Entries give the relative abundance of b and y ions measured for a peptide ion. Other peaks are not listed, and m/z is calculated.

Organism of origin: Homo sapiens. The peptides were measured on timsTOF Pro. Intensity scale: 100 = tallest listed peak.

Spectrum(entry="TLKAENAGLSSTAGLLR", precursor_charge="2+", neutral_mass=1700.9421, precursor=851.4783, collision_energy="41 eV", ms2=[(288.20,20,"y2"),(343.23,24,"b3"),(414.27,31,"b4"),(458.31,9,"y4"),(529.35,40,"y5"),(543.31,100,"b5"),(630.39,46,"y6"),(657.36,35,"b6"),(717.43,36,"y7"),(728.39,75,"b7"),(804.46,34,"y8"),(898.50,42,"b9"),(917.54,10,"y9"),(974.56,37,"y10"),(985.53,51,"b10"),(1045.60,72,"y11"),(1159.64,47,"y12"),(1173.61,45,"b12"),(1288.69,48,"y13"),(1359.72,42,"y14"),(1414.75,53,"b15"),(1487.82,20,"y15")])

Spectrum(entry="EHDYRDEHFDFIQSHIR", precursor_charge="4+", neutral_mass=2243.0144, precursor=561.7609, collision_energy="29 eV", ms2=[(256.65,28,"y4(2+)"),(267.11,18,"b2"),(288.20,15,"y2"),(377.22,36,"y6(2+)"),(382.14,89,"b3"),(408.67,27,"b6(2+)"),(425.26,33,"y3"),(450.76,34,"y7(2+)"),(508.27,18,"y8(2+)"),(512.29,48,"y4"),(541.72,64,"b8(2+)"),(581.80,18,"y9(2+)"),(615.25,24,"b9(2+)"),(640.35,100,"y5"),(650.33,48,"y10(2+)"),(672.77,48,"b10(2+)"),(701.30,28,"b5"),(746.30,44,"b11(2+)"),(753.44,32,"y6"),(802.84,15,"b12(2+)"),(816.33,25,"b6"),(900.51,7,"y7"),(945.37,22,"b7"),(989.46,26,"y15(2+)"),(1015.53,6,"y8")])

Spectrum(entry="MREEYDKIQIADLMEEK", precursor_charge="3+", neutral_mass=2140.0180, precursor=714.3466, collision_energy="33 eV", ms2=[(209.10,17,"b3(2+)"),(276.16,63,"y2"),(405.20,24,"y3"),(417.19,38,"b3"),(474.74,59,"y8(2+)"),(476.71,61,"b7(2+)"),(533.26,48,"b8(2+)"),(536.24,48,"y4"),(538.77,52,"y9(2+)"),(546.23,33,"b4"),(595.31,49,"y10(2+)"),(597.28,36,"b9(2+)"),(649.32,59,"y5"),(653.83,57,"b10(2+)"),(659.36,53,"y11(2+)"),(689.35,29,"b11(2+)"),(709.30,62,"b5"),(716.87,17,"y12(2+)"),(746.86,31,"b12(2+)"),(764.35,25,"y6"),(798.40,19,"y13(2+)"),(803.40,66,"b13(2+)"),(824.32,51,"b6"),(835.39,100,"y7"),(933.44,46,"b15(2+)"),(948.47,38,"y8"),(952.42,49,"b7"),(997.96,22,"b16(2+)"),(1065.50,45,"b8"),(1076.53,16,"y9"),(1189.61,40,"y10"),(1317.71,17,"y11")])